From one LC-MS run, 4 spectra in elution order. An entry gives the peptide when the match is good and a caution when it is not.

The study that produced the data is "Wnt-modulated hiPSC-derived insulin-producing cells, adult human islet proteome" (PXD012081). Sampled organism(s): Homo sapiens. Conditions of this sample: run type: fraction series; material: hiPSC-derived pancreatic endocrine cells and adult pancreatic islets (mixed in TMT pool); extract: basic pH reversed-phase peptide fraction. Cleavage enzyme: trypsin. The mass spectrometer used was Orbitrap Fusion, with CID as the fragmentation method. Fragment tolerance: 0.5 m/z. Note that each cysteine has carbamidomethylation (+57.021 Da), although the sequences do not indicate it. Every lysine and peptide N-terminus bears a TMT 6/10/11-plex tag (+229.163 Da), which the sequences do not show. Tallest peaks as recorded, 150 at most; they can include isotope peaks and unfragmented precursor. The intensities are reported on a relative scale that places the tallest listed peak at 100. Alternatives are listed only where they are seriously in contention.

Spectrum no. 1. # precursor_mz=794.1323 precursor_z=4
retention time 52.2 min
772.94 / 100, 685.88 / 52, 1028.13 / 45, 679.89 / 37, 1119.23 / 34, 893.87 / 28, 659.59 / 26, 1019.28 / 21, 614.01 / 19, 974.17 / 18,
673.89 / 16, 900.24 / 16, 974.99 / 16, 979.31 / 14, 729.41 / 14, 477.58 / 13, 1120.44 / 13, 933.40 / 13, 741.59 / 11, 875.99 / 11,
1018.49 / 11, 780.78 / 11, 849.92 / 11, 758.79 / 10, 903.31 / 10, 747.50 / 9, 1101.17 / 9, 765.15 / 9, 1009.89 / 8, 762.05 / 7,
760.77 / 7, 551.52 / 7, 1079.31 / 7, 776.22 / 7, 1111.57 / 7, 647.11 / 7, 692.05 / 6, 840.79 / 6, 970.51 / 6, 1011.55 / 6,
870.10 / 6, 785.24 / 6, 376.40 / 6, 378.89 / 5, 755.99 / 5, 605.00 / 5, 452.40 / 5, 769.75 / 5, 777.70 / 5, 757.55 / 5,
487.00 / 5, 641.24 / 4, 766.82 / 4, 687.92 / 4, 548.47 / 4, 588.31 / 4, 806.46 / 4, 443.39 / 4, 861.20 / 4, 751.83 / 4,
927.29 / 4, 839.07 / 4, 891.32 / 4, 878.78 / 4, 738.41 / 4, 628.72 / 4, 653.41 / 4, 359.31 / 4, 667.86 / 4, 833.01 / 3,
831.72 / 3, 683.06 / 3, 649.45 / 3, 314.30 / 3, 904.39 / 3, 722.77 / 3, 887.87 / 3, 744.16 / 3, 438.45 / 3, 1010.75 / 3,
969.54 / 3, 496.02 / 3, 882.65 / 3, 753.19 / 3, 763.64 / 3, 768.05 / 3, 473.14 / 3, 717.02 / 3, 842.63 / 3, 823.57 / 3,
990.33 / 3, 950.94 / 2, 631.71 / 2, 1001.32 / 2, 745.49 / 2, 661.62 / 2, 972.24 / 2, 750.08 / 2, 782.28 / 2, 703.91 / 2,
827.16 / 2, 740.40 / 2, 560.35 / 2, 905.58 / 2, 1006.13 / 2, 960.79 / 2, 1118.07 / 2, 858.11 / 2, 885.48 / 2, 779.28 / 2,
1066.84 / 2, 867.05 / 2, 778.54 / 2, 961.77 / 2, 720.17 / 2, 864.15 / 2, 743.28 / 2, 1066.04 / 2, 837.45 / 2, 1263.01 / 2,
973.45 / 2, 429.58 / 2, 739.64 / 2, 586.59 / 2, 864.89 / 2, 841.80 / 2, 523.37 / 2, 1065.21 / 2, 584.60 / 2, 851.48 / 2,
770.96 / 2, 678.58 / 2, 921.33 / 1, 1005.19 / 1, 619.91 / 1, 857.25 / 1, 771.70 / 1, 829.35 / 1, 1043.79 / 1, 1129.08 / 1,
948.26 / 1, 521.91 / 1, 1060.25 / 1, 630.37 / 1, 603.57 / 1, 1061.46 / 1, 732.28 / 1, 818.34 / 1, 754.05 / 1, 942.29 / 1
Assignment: GEGDAPFSEPGTTSTQRPSS[Phospho]PETATK
Certainty: medium, 75%
Next best: GEGDAPFSEPGTTSTQRPS[Phospho]SPETATK - very low, 10%
Protein: Serine/arginine repetitive matrix protein 2 (SRRM2, Q9UQ35)
Measured neutral mass: 3172.500 Da
Ion assignments for the leading candidate:
ion	m/z
y1	376.40
y2	477.58
y9 2+	614.01
b5	659.59
y17 3+	685.88
b14-H2O 2+	772.94
y13 2+	849.92
y17-H3PO4 2+	979.31
y17-H2O 2+	1019.28
y17 2+	1028.13
b20-H3PO4 2+	1101.17

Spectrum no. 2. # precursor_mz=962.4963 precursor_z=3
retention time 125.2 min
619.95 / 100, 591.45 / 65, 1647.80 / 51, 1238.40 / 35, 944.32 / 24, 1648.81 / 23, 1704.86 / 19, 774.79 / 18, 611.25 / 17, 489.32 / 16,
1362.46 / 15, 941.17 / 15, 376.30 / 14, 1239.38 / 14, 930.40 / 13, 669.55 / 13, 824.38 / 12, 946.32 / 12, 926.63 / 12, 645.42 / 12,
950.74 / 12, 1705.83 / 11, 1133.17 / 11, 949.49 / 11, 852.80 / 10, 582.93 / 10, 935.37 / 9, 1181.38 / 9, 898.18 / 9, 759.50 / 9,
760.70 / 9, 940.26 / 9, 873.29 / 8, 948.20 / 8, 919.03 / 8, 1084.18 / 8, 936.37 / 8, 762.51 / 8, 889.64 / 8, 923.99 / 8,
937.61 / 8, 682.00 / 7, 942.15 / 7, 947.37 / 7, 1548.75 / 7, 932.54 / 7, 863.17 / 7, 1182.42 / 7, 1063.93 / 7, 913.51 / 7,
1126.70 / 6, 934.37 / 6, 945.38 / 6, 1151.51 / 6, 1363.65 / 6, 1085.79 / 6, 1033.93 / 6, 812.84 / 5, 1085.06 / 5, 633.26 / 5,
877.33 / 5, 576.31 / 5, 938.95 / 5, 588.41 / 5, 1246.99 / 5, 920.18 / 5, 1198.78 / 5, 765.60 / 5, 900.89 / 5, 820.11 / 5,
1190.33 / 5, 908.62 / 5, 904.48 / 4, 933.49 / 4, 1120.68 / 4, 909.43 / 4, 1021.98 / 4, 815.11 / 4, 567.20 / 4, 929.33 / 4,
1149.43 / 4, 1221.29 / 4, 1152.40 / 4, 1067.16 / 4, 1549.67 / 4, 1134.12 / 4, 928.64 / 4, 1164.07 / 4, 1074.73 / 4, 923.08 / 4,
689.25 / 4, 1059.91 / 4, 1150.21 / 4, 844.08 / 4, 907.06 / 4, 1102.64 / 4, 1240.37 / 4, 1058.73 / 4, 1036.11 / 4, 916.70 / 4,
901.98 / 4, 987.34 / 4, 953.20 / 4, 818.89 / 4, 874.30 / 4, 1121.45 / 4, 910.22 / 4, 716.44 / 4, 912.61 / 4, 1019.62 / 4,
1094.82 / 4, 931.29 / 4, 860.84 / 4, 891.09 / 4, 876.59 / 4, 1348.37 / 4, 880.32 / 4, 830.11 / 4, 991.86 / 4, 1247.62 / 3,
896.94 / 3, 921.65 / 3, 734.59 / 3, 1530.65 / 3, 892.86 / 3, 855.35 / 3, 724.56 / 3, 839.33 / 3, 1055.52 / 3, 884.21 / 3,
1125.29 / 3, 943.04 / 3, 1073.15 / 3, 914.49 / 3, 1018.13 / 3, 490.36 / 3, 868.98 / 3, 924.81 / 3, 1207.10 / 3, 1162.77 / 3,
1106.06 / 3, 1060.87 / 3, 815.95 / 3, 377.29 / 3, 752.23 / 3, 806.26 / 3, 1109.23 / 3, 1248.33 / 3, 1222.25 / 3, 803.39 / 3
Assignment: QFQN[Deamidated]GNDVNDWVGPPNNNGVIK
Certainty: medium, 70%
Next best: QFQNGN[Deamidated]DVNDWVGPPNNNGVIK - very low, 15%; QFQNGNDVN[Deamidated]DWVGPPNNNGVIK - very low, 5%
Measured neutral mass: 2884.467 Da
Ion assignments for the leading candidate:
ion	m/z
y1	376.30
y1 iso1	377.29
y2	489.32
y2 iso1	490.36
y3	588.41
y9 2+	591.45
y10 2+	619.95
b3	633.26
y4	645.42
y11 2+	669.55
y5	759.50
b11 2+	774.79
b12 2+	824.38
b13 2+	852.80
y6	873.29
y6 iso1	874.30
y15 2+	926.63
b15-H2O 2+	941.17
y10	1238.40
y10 iso1	1239.38
b9	1247.62
b10	1362.46
b10 iso1	1363.65
b11	1548.75
b11 iso1	1549.67
b12	1647.80
b12 iso1	1648.81
b13	1704.86
b13 iso1	1705.83

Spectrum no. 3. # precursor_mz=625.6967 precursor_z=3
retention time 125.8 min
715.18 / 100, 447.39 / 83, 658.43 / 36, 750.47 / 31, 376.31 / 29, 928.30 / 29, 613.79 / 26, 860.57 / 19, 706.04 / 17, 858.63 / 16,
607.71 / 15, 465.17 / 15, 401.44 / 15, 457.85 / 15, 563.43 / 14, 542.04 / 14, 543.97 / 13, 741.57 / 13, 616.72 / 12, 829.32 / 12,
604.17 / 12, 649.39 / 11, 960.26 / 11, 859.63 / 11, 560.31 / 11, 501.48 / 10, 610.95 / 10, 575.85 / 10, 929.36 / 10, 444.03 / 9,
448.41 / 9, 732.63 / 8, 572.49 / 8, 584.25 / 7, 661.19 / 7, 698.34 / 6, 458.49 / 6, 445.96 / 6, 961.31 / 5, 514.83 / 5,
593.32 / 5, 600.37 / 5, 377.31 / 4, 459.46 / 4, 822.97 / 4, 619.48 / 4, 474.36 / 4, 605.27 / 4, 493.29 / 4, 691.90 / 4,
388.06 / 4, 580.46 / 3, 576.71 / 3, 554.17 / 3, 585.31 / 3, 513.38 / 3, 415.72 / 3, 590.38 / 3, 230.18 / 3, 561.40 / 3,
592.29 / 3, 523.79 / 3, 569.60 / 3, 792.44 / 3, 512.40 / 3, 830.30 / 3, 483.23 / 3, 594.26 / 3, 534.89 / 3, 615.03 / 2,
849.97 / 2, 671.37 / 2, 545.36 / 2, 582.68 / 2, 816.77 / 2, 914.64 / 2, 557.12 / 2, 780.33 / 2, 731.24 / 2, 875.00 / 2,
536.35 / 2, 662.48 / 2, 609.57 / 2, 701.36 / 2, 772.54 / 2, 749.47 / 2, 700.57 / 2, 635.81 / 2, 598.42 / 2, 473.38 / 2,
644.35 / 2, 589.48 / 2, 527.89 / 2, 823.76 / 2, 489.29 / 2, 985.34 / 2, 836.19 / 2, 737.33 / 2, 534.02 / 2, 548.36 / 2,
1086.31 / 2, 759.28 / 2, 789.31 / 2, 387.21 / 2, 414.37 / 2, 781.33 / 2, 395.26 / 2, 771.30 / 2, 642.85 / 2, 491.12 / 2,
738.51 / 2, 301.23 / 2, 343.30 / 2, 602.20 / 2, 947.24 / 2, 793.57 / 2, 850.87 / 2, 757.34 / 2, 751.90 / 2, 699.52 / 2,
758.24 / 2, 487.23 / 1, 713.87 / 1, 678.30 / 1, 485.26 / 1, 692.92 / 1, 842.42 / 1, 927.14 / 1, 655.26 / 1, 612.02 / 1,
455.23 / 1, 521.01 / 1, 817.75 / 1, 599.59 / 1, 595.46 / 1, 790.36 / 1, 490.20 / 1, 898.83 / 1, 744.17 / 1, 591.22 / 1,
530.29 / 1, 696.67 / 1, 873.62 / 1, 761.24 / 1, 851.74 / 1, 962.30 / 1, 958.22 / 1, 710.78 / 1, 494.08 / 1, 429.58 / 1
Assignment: LNQIMVGTGN[Deamidated]GLAK
Certainty: fairly high, 90%
Explained intensity: 47%
Cleavages seen: 7 of 13
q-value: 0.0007
Protein: WD repeat-containing protein 70 (WDR70, Q9NW82)
Measured neutral mass: 1874.068 Da
Ion assignments:
ion	m/z
y1	376.31
y1 iso1	377.31
y2	447.39
y2 iso1	448.41
y9 2+	523.79
b8 2+	543.97
y3	560.31
y3 iso1	561.40
b9-H2O 2+	563.43
b11-H2O 2+	649.39
b11 2+	658.43
b4	698.34
b4 iso1	699.52
b12-H2O 2+	706.04
b12 2+	715.18
b13-H2O 2+	741.57
b13 2+	750.47
b5	829.32
b5 iso1	830.30
b6	928.30
b6 iso1	929.36

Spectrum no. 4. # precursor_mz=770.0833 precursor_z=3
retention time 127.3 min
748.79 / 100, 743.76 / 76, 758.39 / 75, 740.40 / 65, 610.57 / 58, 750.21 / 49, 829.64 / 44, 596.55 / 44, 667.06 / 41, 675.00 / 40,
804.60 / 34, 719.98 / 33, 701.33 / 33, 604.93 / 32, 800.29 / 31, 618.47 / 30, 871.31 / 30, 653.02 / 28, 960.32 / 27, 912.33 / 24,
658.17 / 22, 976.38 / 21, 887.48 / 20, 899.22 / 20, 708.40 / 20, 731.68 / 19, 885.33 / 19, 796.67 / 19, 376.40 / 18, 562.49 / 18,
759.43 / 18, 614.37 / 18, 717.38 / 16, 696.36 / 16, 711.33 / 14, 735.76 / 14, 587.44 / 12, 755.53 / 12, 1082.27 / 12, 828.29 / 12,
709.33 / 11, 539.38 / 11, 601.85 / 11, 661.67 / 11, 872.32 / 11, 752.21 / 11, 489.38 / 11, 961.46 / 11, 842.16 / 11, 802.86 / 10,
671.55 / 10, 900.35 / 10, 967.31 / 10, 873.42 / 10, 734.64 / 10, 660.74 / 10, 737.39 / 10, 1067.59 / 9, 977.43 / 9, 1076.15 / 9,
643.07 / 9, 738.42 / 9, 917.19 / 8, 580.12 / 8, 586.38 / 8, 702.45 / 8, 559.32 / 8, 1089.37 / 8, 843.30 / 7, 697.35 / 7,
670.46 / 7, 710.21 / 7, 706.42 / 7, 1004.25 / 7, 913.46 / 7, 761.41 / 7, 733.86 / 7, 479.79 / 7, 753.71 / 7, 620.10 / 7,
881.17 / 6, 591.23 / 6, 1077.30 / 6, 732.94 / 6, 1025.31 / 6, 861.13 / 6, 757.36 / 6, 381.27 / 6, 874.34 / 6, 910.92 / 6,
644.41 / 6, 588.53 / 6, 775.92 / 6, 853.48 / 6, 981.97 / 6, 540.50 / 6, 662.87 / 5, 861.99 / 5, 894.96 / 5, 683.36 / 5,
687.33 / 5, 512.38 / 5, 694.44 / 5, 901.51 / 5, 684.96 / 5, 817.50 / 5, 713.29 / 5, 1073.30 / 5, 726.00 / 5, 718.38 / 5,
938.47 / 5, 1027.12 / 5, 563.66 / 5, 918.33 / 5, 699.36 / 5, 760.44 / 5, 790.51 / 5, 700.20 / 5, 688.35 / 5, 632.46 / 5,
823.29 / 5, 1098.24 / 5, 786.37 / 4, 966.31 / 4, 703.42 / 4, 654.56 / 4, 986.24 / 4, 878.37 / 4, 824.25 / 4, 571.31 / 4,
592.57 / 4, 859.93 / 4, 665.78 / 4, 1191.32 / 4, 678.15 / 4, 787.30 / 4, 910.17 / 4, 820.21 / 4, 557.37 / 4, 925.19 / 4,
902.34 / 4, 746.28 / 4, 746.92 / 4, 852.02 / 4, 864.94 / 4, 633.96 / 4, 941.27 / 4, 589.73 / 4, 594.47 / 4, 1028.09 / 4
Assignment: GM[Oxidation]APN[Deamidated]GLPNHIMAPVWK
Certainty: very low, 30%
Next best: GMAP[Oxidation]N[Deamidated]GLPNHIMAPVWK - very low, 25%; GMAPN[Deamidated]GLPNHIM[Oxidation]APVWK - very low, 25%; GMAPNGLPN[Deamidated]HIM[Oxidation]APVWK - very low, 5%
Protein: General transcription factor 3C polypeptide 2 (GTF3C2, Q8WUA4)
Measured neutral mass: 2307.228 Da
Ion assignments for the leading candidate:
ion	m/z
y1	376.40
y2	562.49
y2 iso1	563.66
b10 2+	618.47
b11 2+ or y16 3+	675.00
y10 2+	711.33
b5	717.38
b5 iso1	718.38
b12 2+ or y4-H2O	740.40
y4	758.39
y4 iso1	759.43
y12 2+	796.67
y5	829.64
b7	887.48
b16 2+	967.31